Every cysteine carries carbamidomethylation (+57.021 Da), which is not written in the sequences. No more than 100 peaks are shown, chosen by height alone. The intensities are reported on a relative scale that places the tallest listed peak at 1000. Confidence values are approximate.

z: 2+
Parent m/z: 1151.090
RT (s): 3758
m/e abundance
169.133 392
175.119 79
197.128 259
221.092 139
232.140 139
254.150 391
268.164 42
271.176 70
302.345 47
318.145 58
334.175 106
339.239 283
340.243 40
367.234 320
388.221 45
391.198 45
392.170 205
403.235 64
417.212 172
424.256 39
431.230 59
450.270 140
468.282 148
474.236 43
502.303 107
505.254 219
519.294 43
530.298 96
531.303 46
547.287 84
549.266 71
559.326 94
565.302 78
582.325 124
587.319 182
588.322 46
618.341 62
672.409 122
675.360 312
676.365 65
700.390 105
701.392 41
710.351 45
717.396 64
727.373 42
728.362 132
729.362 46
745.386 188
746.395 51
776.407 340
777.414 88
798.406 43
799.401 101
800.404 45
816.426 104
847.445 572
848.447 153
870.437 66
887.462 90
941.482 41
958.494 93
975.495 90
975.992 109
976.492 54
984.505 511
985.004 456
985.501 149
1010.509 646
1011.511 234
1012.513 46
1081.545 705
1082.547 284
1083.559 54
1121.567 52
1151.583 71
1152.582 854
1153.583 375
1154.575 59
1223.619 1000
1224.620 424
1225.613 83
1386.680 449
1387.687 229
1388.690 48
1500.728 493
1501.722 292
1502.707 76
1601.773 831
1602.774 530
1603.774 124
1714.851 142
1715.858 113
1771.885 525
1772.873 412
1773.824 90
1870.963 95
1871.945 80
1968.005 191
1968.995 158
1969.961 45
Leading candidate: YGIPVGLTNYAAAYATGLLCGR
Assignment confidence: almost certain, 99%
Next best: -
Modifications: only the fixed ones
Chemical formula: C104H161N27O30S
Calculated monoisotopic mass: 2300.1623 Da
Explained intensity: 76%
Backbone bonds with an ion: 19 of 21
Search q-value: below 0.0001
Source protein: LSU ribosomal protein/ L18p/L5e family (QR46_4158, A0A132NPF9)
Protein's organism: Giardia duodenalis
Labelled peaks:
mz,ion
169.13,int. PV-CO
175.12,y1
197.13,int. PV
221.09,b2
232.14,y2
254.15,int. PVG
268.16,int. GIP
334.18,b3
367.23,int. GIPV
392.17,y3
403.24,a4
431.23,b4
468.28,int. PVGLT
502.30,a5
505.25,y4
530.30,b5
531.30,b5 isotope
559.33,a6
582.33,int. PVGLTN
587.32,b6
588.32,b6 isotope
618.34,y5
675.36,y6
676.37,y6 isotope
776.41,y7
777.41,y7 isotope
847.45,y8
848.45,y8 isotope
975.50,y19-H2O^2+
975.99,y19-H2O^2+ isotope
976.49,y19-H2O^2+ 2nd isotope
984.51,y19^2+
985.00,y19^2+ isotope
985.50,y19^2+ 2nd isotope
1010.51,y9
1011.51,y9 isotope
1012.51,y9 2nd isotope
1081.55,y10
1082.55,y10 isotope
1083.56,y10 2nd isotope
1223.62,y12
1224.62,y12 isotope
1386.68,y13
1387.69,y13 isotope
1388.69,y13 2nd isotope
1500.73,y14
1501.72,y14 isotope
1601.77,y15
1602.77,y15 isotope
1603.77,y15 2nd isotope
1714.85,y16
1715.86,y16 isotope
1771.89,y17
1772.87,y17 isotope
1870.96,y18
1968.01,y19
1969.00,y19 isotope

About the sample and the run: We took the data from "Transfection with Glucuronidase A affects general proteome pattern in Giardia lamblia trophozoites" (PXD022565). This sample is of Giardia duodenalis assemblage B origin. Conditions of this sample: strain: WBC6; material: trophozoites; genotype: wild type (untransfected); medium: modified TYI-S-33. Proteins were cut into peptides with trypsin. Spectra were acquired by HCD fragmentation; the instrument was Q Exactive HF.